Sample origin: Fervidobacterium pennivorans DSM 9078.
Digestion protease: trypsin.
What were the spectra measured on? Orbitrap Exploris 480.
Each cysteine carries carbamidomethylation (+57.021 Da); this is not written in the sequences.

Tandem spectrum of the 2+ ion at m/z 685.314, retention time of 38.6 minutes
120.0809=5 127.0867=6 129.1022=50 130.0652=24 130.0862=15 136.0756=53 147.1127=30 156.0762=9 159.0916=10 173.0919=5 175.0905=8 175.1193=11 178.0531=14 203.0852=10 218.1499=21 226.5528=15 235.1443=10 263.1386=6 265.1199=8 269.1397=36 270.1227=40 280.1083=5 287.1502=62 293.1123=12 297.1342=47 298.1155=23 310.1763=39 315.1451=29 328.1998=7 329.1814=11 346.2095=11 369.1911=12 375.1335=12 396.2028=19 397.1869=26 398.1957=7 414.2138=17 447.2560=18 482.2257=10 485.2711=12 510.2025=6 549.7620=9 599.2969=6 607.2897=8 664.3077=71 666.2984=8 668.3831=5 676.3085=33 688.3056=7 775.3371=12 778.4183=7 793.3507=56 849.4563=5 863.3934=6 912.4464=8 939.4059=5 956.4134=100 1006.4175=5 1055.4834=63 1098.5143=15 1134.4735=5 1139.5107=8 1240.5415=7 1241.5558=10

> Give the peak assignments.
y1 (147.1127), y2 (218.1499), y3 (346.2095), y4 (447.2560), y5 (607.2897), y6 (664.3077), y7 (793.3507), y8 (956.4134), y9 (1055.4834), y10 (1241.5558), b2 (315.1451), b3 (414.2138), y1-H2O (129.1022), y1-NH3 (130.0862), y3-H2O (328.1998), y3-NH3 (329.1814), y7-H2O (775.3371), b2-H2O (297.1342), b2-NH3 (298.1155), b3-H2O (396.2028), b5-H2O (688.3056), b8-H2O (1006.4175), b9-H2O (1134.4735), a2 (287.1502), precursor-H2O++ (676.3085), VY-CO internal (235.1443), VY internal (263.1386), YE-CO internal (265.1199), YE internal (293.1123), Y immonium (136.0756), W immonium (159.0916)

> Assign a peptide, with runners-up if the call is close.
QWVYEGCTQAK (confidence 0.99)